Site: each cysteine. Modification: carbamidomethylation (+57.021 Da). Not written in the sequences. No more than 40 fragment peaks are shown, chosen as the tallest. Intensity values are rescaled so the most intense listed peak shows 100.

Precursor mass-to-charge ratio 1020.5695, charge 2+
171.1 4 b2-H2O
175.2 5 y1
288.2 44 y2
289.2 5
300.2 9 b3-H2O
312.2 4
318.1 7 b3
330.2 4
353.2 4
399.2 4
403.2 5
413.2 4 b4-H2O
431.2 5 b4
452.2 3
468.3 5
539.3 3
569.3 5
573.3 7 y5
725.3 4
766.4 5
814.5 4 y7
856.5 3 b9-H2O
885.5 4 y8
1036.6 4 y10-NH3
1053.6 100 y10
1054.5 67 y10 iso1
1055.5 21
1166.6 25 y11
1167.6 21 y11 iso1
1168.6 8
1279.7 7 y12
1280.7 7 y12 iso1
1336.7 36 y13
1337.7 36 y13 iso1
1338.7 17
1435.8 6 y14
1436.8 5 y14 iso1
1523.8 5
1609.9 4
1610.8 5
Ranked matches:
  TSELSSVGLLPAALQGIDIR 99%
PTMs: none | Formula: C89H154N24O30 | Calculated mass: 2039.1263 Da | Precursor mass error: -0.9 ppm | Intensity explained: 79% | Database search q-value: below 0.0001

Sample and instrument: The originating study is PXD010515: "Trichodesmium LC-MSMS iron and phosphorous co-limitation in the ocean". Species of origin: Trichodesmium erythraeum IMS101. Experimental condition: strain: IMS101. The protease used was trypsin. Instrument: Orbitrap Fusion. Fragments were measured at unit resolution, so match them within 0.5 m/z.